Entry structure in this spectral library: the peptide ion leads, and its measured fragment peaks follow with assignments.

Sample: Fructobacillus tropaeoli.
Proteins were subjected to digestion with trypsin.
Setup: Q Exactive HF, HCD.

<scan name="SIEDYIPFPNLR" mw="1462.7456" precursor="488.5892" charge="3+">
<x>55.476 60.045 69.071 70.066 70.069 72.081 86.097 86.102 87.056 102.055 120.081 128.107 136.076 147.113 155.118 158.092 173.128 175.119 200.138 201.123 212.103 212.172 212.198 217.134 227.066 243.134 245.077 245.127 249.161 250.154 251.102 279.098 288.203 291.169 294.180 303.718 303.757 312.156 319.166 325.188 330.167 348.119 358.161 362.136 385.222 390.130 402.247 408.139 427.180 445.192 448.208 459.153 461.207 477.160 482.271 493.233 499.299 562.254 563.241 580.260 590.243 608.255 646.366 743.419</x>
<intensity>16 22 69 867 13 44 999 14 23 24 241 17 243 14 15 15 450 81 14 194 63 85 30 246 28 15 113 58 21 24 38 23 20 40 15 15 14 17 26 34 37 15 26 27 19 23 37 71 40 98 15 17 18 30 72 13 560 16 14 38 33 30 67 177</intensity>
<assignment>"" "a1" "" "imm. P" "" "" "imm. L/I" "" "imm. N" "imm. E" "imm. F" "" "imm. Y" "" "" "y1-NH3" "a2" "y1" "" "b2" "int(PN)" "" "" "int(PF-CO)" "int(ED-H2O)" "int(IE)" "int(ED)" "int(PF)" "" "y4²⁺" "int(DY-CO)" "int(DY)" "y2" "" "" "" "" "b3-H2O" "" "int(PNL)" "b3" "" "int(IED)" "" "y3-NH3" "int(EDY-H2O)" "y3" "int(EDY)" "b4-H2O" "b4" "" "" "" "" "y4-NH3" "" "y4" "" "" "a5" "b5-H2O" "b5" "y5" "y6"</assignment>
</scan>
P(correct): 99%